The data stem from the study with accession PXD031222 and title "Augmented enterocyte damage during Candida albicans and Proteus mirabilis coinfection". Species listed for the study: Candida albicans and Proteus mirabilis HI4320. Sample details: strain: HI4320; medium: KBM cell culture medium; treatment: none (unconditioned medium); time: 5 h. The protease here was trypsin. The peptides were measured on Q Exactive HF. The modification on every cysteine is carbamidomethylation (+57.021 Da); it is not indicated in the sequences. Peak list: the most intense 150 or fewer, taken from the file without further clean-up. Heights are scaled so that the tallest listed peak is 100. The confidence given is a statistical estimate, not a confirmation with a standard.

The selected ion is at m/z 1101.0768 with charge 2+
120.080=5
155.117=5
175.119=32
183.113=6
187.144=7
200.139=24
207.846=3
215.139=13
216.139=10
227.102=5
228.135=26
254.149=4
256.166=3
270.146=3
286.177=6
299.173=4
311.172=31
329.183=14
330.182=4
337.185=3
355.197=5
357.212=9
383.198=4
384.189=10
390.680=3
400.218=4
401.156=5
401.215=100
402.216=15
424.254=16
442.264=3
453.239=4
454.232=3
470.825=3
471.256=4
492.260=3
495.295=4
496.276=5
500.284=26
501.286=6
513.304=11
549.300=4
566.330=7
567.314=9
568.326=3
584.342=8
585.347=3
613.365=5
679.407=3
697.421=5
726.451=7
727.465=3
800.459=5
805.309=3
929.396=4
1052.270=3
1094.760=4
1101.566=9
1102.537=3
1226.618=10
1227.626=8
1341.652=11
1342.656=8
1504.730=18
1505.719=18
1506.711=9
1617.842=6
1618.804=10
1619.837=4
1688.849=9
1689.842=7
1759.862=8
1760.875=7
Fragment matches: 175.119 y1 | 401.215 y3 | 500.284 y4 | 613.365 y5 | 726.451 y6 | 549.300 y9²⁺ | 1341.652 y11 | 1504.730 y12 | 1688.849 y14 | 228.135 b2 | 329.183 b3 | 442.264 b4 | 513.304 b5 | 584.342 b6 | 697.421 b7 | 383.198 y3-H2O | 384.189 y3-NH3 | 311.172 b3-H2O | 424.254 b4-H2O | 495.295 b5-H2O | 496.276 b5-NH3 | 566.330 b6-H2O | 567.314 b6-NH3 | 679.407 b7-H2O | 200.139 a2 | 187.144 int. IT-CO | 215.139 int. IT | 227.102 int. PE | 256.166 int. LAA | 286.177 int. TLA | 357.212 int. TLAA | 402.216 y3 isotope | 501.286 y4 isotope | 585.347 b6 isotope | 1342.656 y11 isotope | 1689.842 y14 isotope
Interpretation: NITLAAIYDENQELLVPER
Conf.: high, 99%
Mods: none | Calculated monoisotopic mass: 2200.1376 Da | Backbone bonds with an ion: 13 of 18 | From protein: NADH dehydrogenase (ndh, B4EVE9) | Species: Proteus mirabilis | Precursor neutral mass: 2200.139 Da | Stretches of unproven order: N1-I2, D9-E10, N11-E13, P17-E18